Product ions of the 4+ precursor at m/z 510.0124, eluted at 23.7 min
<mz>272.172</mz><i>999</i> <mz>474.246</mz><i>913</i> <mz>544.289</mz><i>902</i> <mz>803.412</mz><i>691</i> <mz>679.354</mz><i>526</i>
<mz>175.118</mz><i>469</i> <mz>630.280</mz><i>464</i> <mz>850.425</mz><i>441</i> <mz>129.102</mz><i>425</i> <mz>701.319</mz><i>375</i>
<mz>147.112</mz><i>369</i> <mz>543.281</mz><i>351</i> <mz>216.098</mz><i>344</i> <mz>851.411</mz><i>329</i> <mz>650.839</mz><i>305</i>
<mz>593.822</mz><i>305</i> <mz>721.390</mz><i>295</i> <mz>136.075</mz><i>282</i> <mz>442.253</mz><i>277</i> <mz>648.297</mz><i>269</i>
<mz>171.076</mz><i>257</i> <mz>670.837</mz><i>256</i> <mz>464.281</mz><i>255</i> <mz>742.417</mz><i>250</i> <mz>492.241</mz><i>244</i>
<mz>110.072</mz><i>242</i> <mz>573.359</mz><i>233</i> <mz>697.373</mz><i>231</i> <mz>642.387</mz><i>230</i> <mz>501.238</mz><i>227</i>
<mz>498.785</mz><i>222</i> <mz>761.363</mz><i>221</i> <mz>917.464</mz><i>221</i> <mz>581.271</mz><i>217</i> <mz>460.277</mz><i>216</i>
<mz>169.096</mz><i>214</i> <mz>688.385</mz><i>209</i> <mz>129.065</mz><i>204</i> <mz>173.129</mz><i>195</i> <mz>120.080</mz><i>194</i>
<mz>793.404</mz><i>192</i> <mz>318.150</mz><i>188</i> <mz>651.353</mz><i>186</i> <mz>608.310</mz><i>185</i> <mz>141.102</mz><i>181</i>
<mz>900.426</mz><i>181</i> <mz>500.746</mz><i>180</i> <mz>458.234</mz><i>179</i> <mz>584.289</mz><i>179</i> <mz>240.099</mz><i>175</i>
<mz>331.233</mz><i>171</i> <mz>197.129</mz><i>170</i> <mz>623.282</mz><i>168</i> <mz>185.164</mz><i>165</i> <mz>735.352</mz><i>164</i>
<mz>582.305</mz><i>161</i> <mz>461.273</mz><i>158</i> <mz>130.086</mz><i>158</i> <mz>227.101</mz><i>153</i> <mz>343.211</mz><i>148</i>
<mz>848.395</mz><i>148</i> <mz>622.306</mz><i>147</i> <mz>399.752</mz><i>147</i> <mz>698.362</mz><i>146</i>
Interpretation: IDHSQVGNVC[Carbamidomethyl]ERPTVVAR - 0.99
Modified residues: carbamidomethylation on C10
Chemical formula: C84H141N29O28S
Intensity explained: 23%
Cleavages seen: 9 of 17
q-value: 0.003
Identified fragments: 175.118: y1; 642.387: y6; 399.752: y7++; 464.281: y8++; 544.289: y9++; 593.822: y10++; 650.839: y11++; 679.354: y12++; 581.271: b5; 851.411: b8; 670.837: y12-NH3++; 110.072: imm H

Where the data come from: Metaproteomic profiling of the symbiont-bearing trophosome of a methane-seep tubeworm, integrated with symbiont genome and holobiont transcriptome data, to study host-symbiont interdependence. Trophosome tissue from three individuals served as replicates; there are no experimental treatment groups. Sample details: organism: Paraescarpia echinospica with endosymbiont; material: trophosome; setting: deep-sea cold seep. Digested with trypsin. The instrument used was LTQ Orbitrap.